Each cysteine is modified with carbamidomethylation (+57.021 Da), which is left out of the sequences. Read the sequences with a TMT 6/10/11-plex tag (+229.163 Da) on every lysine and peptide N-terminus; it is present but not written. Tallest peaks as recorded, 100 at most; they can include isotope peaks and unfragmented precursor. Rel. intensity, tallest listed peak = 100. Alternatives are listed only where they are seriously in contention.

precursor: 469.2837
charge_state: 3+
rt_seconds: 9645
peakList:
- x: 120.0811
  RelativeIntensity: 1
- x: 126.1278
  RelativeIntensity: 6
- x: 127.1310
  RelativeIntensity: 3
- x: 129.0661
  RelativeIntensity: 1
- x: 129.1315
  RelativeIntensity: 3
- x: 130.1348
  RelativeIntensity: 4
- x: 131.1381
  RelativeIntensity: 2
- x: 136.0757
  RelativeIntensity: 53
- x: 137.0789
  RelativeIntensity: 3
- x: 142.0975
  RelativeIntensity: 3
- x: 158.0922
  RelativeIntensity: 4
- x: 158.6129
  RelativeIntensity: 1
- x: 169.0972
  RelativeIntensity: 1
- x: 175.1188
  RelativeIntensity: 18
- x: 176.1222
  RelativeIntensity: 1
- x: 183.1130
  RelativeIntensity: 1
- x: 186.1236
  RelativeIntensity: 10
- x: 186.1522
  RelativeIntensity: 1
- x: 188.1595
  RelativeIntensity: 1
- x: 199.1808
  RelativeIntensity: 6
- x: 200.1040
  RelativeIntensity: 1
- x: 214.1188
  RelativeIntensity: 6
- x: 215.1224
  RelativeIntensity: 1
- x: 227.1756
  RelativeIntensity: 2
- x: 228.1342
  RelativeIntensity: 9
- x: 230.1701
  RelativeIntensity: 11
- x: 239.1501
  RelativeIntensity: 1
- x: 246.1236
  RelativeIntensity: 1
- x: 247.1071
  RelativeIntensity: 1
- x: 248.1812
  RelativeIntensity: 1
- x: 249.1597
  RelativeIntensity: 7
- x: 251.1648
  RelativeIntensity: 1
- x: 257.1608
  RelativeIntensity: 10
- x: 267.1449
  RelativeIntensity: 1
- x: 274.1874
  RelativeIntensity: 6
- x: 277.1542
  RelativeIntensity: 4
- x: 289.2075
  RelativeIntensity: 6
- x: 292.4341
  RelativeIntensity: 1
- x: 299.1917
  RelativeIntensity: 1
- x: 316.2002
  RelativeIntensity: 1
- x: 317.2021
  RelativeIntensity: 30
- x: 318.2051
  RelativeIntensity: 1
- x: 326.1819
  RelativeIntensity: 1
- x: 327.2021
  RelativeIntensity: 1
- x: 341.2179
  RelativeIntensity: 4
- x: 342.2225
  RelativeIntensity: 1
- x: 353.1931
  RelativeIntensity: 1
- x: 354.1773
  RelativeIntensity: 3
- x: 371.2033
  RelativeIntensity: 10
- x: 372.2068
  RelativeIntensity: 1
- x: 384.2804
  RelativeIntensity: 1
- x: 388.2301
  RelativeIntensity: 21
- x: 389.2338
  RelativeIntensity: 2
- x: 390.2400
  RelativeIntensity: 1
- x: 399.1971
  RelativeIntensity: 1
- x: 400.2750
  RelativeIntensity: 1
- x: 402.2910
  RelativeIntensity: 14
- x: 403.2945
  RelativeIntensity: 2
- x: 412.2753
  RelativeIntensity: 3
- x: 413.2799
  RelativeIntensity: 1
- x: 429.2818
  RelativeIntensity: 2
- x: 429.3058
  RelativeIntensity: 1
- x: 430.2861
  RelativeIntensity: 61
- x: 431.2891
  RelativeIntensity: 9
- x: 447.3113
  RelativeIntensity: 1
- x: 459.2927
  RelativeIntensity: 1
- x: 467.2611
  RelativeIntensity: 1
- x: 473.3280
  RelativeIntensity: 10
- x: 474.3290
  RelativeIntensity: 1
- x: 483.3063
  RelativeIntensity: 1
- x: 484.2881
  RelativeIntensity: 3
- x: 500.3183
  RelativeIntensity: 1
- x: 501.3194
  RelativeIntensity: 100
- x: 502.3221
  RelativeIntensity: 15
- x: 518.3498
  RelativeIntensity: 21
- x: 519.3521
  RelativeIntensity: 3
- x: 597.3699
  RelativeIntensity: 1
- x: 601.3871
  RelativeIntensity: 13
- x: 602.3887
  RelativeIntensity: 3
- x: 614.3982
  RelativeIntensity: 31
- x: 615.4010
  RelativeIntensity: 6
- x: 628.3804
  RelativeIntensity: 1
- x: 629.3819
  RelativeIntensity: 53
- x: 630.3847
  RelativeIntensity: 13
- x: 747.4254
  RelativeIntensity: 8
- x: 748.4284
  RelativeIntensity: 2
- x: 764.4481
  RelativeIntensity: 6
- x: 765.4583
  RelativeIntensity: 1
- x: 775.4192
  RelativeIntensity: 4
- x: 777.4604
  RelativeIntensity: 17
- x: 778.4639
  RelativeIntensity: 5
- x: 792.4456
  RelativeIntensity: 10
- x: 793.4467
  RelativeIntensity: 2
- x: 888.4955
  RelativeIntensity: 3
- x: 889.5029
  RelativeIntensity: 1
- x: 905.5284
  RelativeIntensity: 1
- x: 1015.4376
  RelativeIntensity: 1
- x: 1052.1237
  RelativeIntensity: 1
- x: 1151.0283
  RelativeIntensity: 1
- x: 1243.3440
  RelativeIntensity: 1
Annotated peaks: 175.1188: y1 +R, 274.1874: y2 +V, 388.2301: y3 +N, 614.3982: y5 +LI, 777.4604: y6 +Y, 317.2021: b1 +S, 430.2861: b2 +L, 501.3194: b3 +A, 629.3819: b4 +Q, 792.4456: b5 +Y, 905.5284: b6 +L, 158.0922: y1-NH3, 257.1608: y2-NH3, 371.2033: y3-NH3, 483.3063: y4-H2O, 484.2881: y4-NH3, 597.3699: y5-NH3, 299.1917: y5-NH3++, 412.2753: b2-H2O, 775.4192: b5-NH3, 888.4955: b6-NH3, 289.2075: a1, 402.2910: a2, 473.3280: a3, 601.3871: a4, 764.4481: a5, 186.1236: int NV-CO, 199.1808: int LI-CO, 200.1040: int AQ, 214.1188: int NV, 227.1756: int LI, 228.1342: int IN, 249.1597: int YL-CO, 277.1542: int YL, 327.2021: int INV, 341.2179: int LIN, 390.2400: int YLI, 136.0757: immonium Y, 230.1701: whole tag, 126.1278: reporter, 127.1310: reporter, 129.1315: reporter, 130.1348: reporter, 131.1381: reporter, 137.0789: immonium Y M+1, 176.1222: y1 M+1, 215.1224: int NV M+1, 318.2051: b1 M+1, 342.2225: int LIN M+1, 372.2068: y3-NH3 M+1, 389.2338: y3 M+1, 403.2945: a2 M+1, 413.2799: b2-H2O M+1, 431.2891: b2 M+1, 474.3290: a3 M+1, 502.3221: b3 M+1, 602.3887: a4 M+1, 615.4010: y5 M+1, 630.3847: b4 M+1, 765.4583: a5 M+1, 778.4639: y6 M+1, 793.4467: b5 M+1, 889.5029: b6-NH3 M+1
Top candidate: SLAQYLINVR (99%)
Theoretical neutral mass: 1404.8292 Da
Precursor mass error: +0.1 ppm
Share of listed intensity explained: 91%
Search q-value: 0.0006
Protein match: Poly(rC)-binding protein 2 (PCBP2, Q15366)
Location: 345-354
Measured neutral mass: 1404.829 Da
Peptide ends: one end was not made by the enzyme

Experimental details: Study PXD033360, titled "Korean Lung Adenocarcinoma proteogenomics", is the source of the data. Species of origin: Homo sapiens. Sample details: material: lung tissue; clinical group: never-smoker lung adenocarcinoma without EGFR or ALK alteration; extract: tryptic peptides, high-pH reversed-phase fraction, global proteome; fraction: 1. Proteolysis was carried out with trypsin. These are HCD spectra acquired on Q Exactive.